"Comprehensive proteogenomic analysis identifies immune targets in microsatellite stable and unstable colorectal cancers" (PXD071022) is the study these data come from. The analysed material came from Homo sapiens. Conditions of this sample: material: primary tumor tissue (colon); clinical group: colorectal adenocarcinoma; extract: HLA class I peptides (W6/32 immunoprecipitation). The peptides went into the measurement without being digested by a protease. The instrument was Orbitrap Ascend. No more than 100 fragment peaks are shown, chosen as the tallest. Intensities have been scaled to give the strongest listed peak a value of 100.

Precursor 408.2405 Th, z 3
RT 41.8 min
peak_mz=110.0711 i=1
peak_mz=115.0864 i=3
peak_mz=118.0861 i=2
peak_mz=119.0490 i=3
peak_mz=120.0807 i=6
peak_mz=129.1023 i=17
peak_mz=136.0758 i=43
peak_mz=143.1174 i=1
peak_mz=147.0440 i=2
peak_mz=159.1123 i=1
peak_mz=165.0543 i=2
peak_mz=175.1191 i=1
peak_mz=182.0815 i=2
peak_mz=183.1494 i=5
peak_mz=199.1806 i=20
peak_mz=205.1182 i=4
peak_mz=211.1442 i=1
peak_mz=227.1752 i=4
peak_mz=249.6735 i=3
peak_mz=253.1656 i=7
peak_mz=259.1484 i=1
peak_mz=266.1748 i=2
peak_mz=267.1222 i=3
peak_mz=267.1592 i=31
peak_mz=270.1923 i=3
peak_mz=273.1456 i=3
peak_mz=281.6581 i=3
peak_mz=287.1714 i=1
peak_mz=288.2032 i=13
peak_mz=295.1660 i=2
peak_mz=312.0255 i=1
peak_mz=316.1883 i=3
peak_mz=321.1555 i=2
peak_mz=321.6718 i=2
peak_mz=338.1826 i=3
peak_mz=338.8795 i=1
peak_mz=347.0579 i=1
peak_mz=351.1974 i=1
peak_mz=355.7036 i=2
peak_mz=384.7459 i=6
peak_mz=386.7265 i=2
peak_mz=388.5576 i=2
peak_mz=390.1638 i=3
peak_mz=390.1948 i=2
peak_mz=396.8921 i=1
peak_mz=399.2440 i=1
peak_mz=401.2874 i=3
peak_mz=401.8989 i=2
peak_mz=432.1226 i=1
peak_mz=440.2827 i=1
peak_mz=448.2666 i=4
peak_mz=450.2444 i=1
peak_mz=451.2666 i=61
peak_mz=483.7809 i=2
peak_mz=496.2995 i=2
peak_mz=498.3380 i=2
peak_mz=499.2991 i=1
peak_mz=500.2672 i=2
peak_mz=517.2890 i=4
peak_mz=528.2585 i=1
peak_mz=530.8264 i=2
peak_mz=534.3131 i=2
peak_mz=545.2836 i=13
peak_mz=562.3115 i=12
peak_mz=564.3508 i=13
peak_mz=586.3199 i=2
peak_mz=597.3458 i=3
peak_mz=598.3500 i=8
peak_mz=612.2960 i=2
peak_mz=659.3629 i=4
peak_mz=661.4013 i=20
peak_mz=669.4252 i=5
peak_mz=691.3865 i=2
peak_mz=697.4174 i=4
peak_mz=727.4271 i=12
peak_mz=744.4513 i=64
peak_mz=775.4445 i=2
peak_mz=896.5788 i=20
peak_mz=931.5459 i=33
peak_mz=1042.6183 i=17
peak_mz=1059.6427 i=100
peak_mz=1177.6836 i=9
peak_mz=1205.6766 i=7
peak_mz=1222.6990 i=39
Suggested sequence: YKRNPILRY
Certainty: high
Other possibilities: none in contention
Modified residues: none
Elemental formula: C57H91N17O13
Calculated monoisotopic mass: 1221.6982 Da
Bond coverage: 8 of 8
From protein: Unconventional myosin-X (MYO10, Q9HD67)
Residues: 1527-1535
Neutral mass: 1221.700 Da
Order taken from the database: none
Peak annotations:
1059.6427 y8
451.2666 y3
136.0758 immonium Y
1222.6990 precursor
931.5459 y7
199.1806 int. IL-CO
661.4013 y5
1042.6183 y8-NH3
545.2836 b4-NH3
564.3508 y4
562.3115 b4
183.1494 int. PI-CO
659.3629 b5
227.1752 int. IL
448.2666 b3
270.1923 int. LR
338.1826 y2
273.1456 b4-NH3^2
281.6581 b4^2
321.6718 b5-NH3^2
386.7265 b6^2
321.1555 y2-NH3
534.3131 a4
182.0815 y1
496.2995 int. KRNP
775.4445 y6
399.2440 int. KRN
211.1442 int. PI